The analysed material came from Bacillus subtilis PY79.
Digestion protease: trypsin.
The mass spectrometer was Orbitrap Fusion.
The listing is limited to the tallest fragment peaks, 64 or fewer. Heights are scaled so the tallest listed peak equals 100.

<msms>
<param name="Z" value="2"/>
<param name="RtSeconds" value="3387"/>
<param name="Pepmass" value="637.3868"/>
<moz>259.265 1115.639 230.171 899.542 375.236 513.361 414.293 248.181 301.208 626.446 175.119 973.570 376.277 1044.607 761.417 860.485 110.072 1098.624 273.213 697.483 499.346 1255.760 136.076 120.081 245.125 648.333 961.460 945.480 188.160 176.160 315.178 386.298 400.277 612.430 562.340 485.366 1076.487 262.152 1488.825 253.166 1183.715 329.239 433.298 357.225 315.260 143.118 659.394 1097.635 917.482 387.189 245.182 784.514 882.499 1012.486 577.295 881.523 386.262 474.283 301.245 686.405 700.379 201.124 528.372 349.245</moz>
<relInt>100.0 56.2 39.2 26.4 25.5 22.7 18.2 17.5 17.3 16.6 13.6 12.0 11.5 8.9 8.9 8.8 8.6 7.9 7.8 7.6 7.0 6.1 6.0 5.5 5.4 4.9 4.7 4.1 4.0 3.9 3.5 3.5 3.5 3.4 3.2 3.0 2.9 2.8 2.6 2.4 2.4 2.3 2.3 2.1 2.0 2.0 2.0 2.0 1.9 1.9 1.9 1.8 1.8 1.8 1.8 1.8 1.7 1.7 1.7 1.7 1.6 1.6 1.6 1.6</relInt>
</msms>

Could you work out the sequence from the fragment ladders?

The precursor is at m/z 637.3868, its charge is 2+, and its neutral mass is 1272.759 Da.

y series | from C-terminus | start H2O + H+ (19.018):
y1 175.119: +156.101 = R
y2 262.152: +87.033 = S
y3 375.236: +113.084 = L/I
y5 577.295: +202.059 = a gap that could be A + M, or D + S
y6 648.333: +71.038 = A
y7 761.417: +113.084 = L/I
y8 860.485: +99.068 = V
y9 973.570: +113.085 = L/I
Delta mass, final y ion to intact peptide (MH+): 300.20 = A with the terminal +229.16

b ladder, starting at 1.007 for a proton, read from the N-terminus:
b1 301.208: +300.201 = A with the terminal +229.16
b2 414.293: +113.085 = L/I
b3 513.361: +99.068 = V
b4 626.446: +113.085 = L/I
b5 697.483: +71.037 = A
b6 784.514: +87.031 = S
b7 899.542: +115.028 = D
Step from the last b ion to MH+ less water: 356.21 = a gap, left open

matched_peptide = [+229.1629]-ALVIASDISR; calculated_mass = 1272.760 Da. The ladders do not distinguish L from I.

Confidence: firm
Matched peaks: y1 (175.119), y2 (262.152), y3 (375.236), y5 (577.295), y6 (648.333), y7 (761.417), y8 (860.485), y9 (973.570), b1 (301.208), b2 (414.293), b3 (513.361), b4 (626.446), b5 (697.483), b6 (784.514), b7 (899.542), y2-NH3 (245.125), y3-H2O (357.225), b7-H2O (881.523), a1 (273.213), a2 (386.298), a3 (485.366), internal IASD (387.189), intact tag (230.171)